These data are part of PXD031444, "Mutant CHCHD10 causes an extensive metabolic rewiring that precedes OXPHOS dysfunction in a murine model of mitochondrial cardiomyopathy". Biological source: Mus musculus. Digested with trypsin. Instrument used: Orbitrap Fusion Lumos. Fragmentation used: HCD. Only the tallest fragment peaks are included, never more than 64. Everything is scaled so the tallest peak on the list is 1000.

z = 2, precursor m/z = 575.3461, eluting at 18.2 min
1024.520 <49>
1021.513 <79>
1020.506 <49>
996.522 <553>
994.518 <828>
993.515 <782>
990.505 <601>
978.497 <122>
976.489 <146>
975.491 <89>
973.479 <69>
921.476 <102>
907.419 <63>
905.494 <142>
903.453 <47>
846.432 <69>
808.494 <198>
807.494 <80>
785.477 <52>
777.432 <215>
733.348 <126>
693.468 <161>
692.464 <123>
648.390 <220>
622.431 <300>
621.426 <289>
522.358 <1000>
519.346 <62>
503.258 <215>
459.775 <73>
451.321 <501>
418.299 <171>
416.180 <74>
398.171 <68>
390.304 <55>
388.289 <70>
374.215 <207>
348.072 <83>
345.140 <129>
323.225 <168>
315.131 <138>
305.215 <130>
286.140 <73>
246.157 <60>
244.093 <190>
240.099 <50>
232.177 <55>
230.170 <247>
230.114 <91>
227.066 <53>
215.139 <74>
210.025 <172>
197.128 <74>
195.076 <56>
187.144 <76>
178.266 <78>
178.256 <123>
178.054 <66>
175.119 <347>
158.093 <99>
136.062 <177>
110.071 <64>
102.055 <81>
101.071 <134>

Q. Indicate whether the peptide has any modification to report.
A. Yes, modified as follows: a TMTpro tag on K8.

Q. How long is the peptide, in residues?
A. 8 residues long.

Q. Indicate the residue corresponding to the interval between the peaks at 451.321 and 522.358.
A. It works out to 71.037, which fits alanine (A) (residue mass 71.037).

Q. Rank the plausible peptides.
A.
* LTQDAVAK(tmtpro) 0.99

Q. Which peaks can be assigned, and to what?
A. 101.071 (Q immonium), 187.144 (a2), 197.128 (b2-H2O), 215.139 (b2), 305.215 (whole tag), 451.321 (y1), 522.358 (y2), 621.426 (y3), 692.464 (y4), 807.494 (y5)

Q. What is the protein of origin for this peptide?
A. RNA transcription, translation and transport factor protein (RTRAF, Q9CQE8), residues 164 to 171.

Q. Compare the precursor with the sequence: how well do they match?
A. Using the theoretical m/z of 575.3436, one obtains an error of +4.4 ppm.

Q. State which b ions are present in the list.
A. b2.